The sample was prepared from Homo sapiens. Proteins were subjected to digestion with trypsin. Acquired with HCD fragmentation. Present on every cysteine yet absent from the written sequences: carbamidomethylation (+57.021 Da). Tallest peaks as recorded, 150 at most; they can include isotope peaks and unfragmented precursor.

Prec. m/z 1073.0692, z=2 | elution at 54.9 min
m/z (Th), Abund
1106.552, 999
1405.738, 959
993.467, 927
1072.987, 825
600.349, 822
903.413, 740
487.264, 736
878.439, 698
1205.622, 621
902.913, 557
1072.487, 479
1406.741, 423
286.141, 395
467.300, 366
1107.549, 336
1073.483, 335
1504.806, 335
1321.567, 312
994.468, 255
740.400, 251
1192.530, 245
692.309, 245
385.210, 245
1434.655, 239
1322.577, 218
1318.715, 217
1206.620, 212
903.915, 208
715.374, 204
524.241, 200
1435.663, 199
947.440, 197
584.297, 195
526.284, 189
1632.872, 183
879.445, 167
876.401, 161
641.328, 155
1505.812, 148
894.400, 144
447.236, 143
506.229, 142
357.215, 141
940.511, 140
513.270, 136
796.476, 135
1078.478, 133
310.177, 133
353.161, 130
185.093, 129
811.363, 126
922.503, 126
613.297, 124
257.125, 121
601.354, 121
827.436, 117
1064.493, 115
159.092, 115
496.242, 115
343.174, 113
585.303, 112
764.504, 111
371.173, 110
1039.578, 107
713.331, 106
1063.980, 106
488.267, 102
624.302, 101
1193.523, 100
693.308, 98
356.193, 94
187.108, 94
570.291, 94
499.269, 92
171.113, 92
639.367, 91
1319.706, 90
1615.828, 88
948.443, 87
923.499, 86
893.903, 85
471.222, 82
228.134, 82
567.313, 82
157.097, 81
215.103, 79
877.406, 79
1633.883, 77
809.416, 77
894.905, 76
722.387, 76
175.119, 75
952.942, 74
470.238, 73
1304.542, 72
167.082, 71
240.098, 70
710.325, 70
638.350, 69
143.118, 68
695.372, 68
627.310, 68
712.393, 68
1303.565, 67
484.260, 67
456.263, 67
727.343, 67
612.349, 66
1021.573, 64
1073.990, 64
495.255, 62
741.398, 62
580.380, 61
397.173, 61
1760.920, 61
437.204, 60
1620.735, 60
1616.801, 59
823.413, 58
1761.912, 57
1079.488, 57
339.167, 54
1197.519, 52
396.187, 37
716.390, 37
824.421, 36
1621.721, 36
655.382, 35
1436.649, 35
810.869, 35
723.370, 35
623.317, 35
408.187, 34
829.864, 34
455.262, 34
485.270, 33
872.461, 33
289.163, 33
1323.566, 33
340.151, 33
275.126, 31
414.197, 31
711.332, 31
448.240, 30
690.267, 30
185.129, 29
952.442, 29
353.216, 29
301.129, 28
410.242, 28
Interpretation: GIDVQQVSLVIN[+0.9840]YDLPTNR - confident
PTMs: deamidation on N12 | Molecular formula: C94H153N25O32 | Theoretical neutral mass: 2144.1113 Da | Precursor error: +5.8 ppm | Share of listed intensity explained: 52% | Cleavages seen: 16 of 18 | Observed mass: 2144.124 Da
Matched peaks: 143.118 a2; 171.113 b2; 175.119 y1; 187.108 int. VS; 215.103 int. DV; 228.134 int. VQ; 257.125 int. QQ; 286.141 b3; 289.163 y2; 356.193 int. VQQ; 357.215 a4; 385.210 b4; 455.262 int. VQQV; 470.238 y4-17; 471.222 int. DVQQ; 485.270 a5; 487.264 y4; 488.267 y4 iso1; 495.255 b5-18; 496.242 b5-17; 513.270 b5; 600.349 y5; 601.354 y5 iso1; 623.317 b6-18; 624.302 b6-17; 641.328 b6; 715.374 y6; 722.387 b7-18; 723.370 b7-17; 740.400 b7; 741.398 b7 iso1; 809.416 b8-18; 827.436 b8; 878.439 y7; 879.445 y7 iso1; 922.503 b9-18; 923.499 b9-18 iso1; 940.511 b9; 993.467 y8; 994.468 y8 iso1; 1021.573 b10-18; 1039.578 b10; 1106.552 y9; 1107.549 y9 iso1; 1205.622 y10; 1206.620 y10 iso1; 1318.715 y11; 1405.738 y12; 1406.741 y12 iso1; 1504.806 y13; 1505.812 y13 iso1; 1615.828 y14-17; 1632.872 y14; 1633.883 y14 iso1; 1760.920 y15; 1761.912 y15 iso1